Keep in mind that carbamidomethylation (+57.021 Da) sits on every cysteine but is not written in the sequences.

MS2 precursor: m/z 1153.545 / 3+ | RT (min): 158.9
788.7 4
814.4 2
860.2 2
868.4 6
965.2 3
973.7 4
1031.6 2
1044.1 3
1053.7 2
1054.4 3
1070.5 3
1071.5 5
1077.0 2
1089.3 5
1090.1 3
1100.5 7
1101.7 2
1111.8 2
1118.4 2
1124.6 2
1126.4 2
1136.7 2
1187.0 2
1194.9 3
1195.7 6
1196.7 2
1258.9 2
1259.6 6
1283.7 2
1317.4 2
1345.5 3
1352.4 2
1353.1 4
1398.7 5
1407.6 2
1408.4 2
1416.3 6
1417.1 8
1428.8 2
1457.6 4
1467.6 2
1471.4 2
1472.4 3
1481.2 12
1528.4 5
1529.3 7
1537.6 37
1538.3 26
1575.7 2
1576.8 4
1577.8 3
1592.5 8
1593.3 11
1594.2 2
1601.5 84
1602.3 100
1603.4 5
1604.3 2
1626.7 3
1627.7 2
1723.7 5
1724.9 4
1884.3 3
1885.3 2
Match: GIDGGFGSDCLVHLFCPLCALVQDAQEIQPAA
ID confidence: high
Chemical formula: C150H232N40O48S3
Calculated mass: 3457.6105 Da
Explained intensity: 36%
Cleavages seen: 9 of 31
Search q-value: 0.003
Neutral mass: 3457.613 Da
Specificity: one end was not made by the enzyme
Stretches of unproven order: G1-F15, C19-A20, L21-V22, Q23-Q26, E27-I28, P30-A32
Fragment matches:
  868.4 b16^2+
  973.7 b18^2+
  1070.5 y10
  1089.3 b20^2+
  1416.3 b26^2+
  1537.6 b28^2+
  1575.7 b15
  1592.5 b29-H2O^2+
  1601.5 b29^2+
  1626.7 y15
  1627.7 y15 13C
  1723.7 y16
  1724.9 y16 13C

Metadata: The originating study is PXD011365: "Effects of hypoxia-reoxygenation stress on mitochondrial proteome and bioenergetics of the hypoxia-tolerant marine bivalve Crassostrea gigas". Sampled organism(s): Magallana gigas. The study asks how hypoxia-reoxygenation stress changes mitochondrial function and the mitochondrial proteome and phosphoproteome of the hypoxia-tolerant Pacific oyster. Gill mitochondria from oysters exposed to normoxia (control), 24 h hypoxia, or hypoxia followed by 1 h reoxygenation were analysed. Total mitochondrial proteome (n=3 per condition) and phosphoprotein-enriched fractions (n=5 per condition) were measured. Digestion was done with trypsin. Frag. method: CID. Fragment tolerance: 0.5 m/z.